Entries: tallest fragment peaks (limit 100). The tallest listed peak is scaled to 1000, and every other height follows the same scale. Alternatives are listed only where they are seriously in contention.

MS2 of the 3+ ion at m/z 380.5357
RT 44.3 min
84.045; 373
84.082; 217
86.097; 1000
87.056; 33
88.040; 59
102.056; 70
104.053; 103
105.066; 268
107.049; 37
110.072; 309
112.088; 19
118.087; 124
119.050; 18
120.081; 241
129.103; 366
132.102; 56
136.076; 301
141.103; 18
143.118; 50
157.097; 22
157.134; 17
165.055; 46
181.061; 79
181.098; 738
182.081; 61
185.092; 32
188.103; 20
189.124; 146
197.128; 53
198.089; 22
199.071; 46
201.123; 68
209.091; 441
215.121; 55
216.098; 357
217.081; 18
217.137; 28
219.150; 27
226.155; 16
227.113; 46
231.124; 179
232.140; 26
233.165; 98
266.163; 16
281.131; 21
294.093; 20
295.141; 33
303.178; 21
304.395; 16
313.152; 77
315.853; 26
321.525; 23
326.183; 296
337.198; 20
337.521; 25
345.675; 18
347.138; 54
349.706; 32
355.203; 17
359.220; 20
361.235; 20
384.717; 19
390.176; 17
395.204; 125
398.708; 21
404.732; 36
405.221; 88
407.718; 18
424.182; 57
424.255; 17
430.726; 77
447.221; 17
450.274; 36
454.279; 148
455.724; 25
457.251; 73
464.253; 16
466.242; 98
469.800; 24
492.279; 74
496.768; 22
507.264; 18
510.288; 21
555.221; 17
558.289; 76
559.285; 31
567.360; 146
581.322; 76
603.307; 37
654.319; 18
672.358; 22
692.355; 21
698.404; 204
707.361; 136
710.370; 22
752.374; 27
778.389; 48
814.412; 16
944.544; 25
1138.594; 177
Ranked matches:
1. EPSQMLKHAV (99%)
Modifications: none | Elemental formula: C49H82N14O15S | Theoretical neutral mass: 1138.5805 Da | Intensity explained: 45% | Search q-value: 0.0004 | Source protein: Catenin beta-1 (CTNNB1, P35222) | Residues the ladder does not order: S3-Q4
Peak assignments: 84.045 Imm-E-H2O, 84.082 Imm-K-NH3, 86.097 Imm-L/I, 102.056 a1, 104.053 Imm-M, 110.072 Imm-H, 118.087 y1, 189.124 y2, 209.091 b2-H2O, 295.141 PSQ-H2O internal, 313.152 PSQ internal, 326.183 y3, 337.198 KHA internal, 337.521 y9 3+, 347.138 SQM internal, 349.706 y6 2+, 398.708 b7-H2O 2+, 405.221 y7-NH3 2+, 424.182 b4-H2O, 454.279 y4, 457.251 y8 2+, 496.768 y9-H2O 2+, 510.288 MLKH internal, 555.221 b5-H2O, 567.360 y5, 698.404 y6, 814.412 b7

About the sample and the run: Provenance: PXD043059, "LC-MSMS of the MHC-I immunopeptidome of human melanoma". This one is from Homo sapiens. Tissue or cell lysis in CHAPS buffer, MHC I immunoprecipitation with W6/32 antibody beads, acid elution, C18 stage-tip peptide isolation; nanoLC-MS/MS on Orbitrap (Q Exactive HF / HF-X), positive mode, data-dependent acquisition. Measurement was carried out with no protease digestion.